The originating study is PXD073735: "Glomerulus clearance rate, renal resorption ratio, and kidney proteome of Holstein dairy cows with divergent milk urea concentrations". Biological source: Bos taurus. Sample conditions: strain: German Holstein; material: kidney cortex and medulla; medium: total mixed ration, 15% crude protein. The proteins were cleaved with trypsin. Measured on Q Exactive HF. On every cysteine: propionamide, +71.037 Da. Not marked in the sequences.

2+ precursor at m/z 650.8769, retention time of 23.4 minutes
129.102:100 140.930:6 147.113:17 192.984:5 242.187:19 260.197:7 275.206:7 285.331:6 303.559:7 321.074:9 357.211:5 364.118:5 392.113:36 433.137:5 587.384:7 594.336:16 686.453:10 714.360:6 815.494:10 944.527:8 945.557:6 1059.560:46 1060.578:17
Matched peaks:
129.102,y1-H2O
147.113,y1
242.187,b2
275.206,y2
357.211,b3
587.384,y5
594.336,y10^2
686.453,y6
714.360,b6
815.494,y7
944.527,y8
1059.560,y9
Proposed peptides:
  LKDEEVAQLKK (0.99)
Modified residues: none; Molecular formula: C57H101N15O19; Explained intensity: 70%; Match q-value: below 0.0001; Neutral mass: 1299.739 Da